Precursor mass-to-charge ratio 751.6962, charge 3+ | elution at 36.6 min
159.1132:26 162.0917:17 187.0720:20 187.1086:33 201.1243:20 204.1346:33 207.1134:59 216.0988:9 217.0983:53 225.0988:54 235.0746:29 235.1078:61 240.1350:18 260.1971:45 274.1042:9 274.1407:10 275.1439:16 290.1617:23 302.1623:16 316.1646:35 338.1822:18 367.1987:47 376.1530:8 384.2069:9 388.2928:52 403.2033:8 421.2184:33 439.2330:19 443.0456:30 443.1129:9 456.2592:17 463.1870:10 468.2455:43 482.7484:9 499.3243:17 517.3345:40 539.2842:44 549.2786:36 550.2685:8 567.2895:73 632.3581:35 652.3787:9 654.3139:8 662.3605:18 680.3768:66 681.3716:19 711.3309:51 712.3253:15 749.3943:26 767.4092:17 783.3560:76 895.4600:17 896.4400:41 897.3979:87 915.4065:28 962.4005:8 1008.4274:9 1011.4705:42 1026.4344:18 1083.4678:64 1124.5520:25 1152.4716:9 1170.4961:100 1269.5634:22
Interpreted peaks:
260.1971	y2
388.2928	y3
517.3345	y4
632.3581	y5
783.3560	y6
896.4400	y7
1011.4705	y8
1124.5520	y9
225.0988	b2
338.1822	b3
439.2330	b4
567.2895	b5
680.3768	b6
767.4092	b7
384.2069	b7^2+
895.4600	b8
499.3243	y4-18
421.2184	b4-18
549.2786	b5-18
550.2685	b5-17
275.1439	b5-18^2+
662.3605	b6-18
749.3943	b7-18
482.7484	b9-18^2+
652.3787	a6
201.1243	int. SL
216.0988	int. SQ
235.0746	int. SM[Oxidation]
376.1530	int. M[Oxidation]LD
463.1870	int. SM[Oxidation]LD
Match: HSLTQISQSM[Oxidation]LDLC[Trioxidation]DEKLK (probable, 90%)
Modifications: oxidation on M10 and trioxidation on C14; Bonds covered: 15 of 18; Measured neutral mass: 2252.067 Da

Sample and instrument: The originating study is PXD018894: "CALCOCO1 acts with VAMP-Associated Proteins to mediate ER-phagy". Taxon: Homo sapiens. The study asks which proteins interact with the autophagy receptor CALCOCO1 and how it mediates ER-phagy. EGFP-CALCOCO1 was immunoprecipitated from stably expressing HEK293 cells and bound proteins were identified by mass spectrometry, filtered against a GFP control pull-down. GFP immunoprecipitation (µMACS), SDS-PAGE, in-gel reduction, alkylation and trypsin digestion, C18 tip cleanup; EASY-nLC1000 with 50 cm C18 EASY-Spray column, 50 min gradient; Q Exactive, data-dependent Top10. The sample: strain: Flp-In T-REx HEK293; material: cell lysate; genotype: stable expression of EGFP-CALCOCO1; treatment: bait: EGFP-CALCOCO1; extract: GFP immunoprecipitate. Peptides were produced with trypsin as the protease. Which instrument and fragmentation? Q Exactive and HCD.